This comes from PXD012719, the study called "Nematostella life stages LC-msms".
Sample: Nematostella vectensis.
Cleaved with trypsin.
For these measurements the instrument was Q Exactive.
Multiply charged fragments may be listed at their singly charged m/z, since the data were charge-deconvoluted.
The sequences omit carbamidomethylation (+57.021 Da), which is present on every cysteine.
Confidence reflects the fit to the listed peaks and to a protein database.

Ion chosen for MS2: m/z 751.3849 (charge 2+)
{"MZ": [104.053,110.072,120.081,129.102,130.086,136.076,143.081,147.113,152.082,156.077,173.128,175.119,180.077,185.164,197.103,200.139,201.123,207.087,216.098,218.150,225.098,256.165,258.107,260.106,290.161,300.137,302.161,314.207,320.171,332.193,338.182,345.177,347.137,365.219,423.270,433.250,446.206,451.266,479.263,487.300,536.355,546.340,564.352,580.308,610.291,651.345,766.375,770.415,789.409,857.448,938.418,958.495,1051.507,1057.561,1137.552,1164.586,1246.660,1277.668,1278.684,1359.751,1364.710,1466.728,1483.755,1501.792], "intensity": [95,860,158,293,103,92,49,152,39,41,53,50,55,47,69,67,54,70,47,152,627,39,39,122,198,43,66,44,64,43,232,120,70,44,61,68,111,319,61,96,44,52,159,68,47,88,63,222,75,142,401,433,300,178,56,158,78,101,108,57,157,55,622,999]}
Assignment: HSLLIGDDATNFAK, probability 0.99
Molecular formula: C66H104N18O22
Monoisotopic mass: 1500.7573 Da
Mass error: -1.3 ppm
Matched intensity: 54%
Bond coverage: 12 of 13
Taxon: Nematostella vectensis
Measured neutral mass: 1500.755 Da
Peak identities:
147.11: y1
218.15: y2
365.22: y3
479.26: y4
580.31: y5
651.35: y6
766.38: y7
938.42: y9
1051.51: y10
1164.59: y11
1277.67: y12
1364.71: y13
225.10: b2
338.18: b3
451.27: b4
564.35: b5
1137.55: b11
129.10: y1-H2O
130.09: y1-NH3
200.14: y2-H2O
201.12: y2-NH3
207.09: b2-H2O
320.17: b3-H2O
433.25: b4-H2O
546.34: b5-H2O
197.10: a2
423.27: a4
536.36: a5
216.10: int. TN
314.21: int. SLL
110.07: Imm-H
120.08: Imm-F